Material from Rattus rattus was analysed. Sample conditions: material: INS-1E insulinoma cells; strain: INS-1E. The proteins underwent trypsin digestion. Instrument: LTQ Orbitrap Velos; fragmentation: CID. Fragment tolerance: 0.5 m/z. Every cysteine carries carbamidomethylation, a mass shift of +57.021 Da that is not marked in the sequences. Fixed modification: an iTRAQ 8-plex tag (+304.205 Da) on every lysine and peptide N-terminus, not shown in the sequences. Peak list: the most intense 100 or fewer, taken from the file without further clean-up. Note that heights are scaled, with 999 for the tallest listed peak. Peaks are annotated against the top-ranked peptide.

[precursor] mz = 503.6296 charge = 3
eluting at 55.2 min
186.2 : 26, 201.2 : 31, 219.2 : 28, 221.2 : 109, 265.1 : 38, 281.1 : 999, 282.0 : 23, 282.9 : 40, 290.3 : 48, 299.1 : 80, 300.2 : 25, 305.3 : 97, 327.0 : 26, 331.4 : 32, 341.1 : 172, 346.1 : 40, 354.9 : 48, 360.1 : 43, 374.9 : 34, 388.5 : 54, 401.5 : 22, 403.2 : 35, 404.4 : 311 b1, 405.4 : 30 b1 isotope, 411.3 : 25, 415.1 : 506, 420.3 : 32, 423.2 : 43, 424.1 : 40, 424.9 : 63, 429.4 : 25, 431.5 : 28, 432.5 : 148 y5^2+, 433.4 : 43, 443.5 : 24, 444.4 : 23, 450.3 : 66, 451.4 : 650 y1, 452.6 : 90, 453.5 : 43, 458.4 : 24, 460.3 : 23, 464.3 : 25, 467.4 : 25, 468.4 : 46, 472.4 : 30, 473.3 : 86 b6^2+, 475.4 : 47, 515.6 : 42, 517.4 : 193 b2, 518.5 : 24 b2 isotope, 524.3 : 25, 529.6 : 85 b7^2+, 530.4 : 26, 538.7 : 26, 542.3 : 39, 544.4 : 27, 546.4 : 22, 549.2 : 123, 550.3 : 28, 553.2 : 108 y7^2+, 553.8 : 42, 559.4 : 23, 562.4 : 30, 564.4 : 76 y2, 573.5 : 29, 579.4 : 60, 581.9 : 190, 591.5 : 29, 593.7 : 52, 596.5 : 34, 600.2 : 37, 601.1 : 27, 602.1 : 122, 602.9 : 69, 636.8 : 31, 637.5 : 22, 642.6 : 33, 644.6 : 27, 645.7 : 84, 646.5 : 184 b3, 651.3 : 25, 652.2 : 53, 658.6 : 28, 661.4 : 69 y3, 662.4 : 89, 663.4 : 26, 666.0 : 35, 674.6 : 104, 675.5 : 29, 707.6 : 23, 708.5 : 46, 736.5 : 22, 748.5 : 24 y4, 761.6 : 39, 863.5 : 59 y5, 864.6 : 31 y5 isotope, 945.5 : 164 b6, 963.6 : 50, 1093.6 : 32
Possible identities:
- VLEDSD[Dehydrated]LK (85%)
- VLEDS[Dehydrated]DLK (5%)
Calculated mass: 1507.8707 Da
Intensity explained: 30%
Bond coverage: 7 of 7
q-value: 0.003
Precursor neutral mass: 1507.867 Da
Order taken from the database: none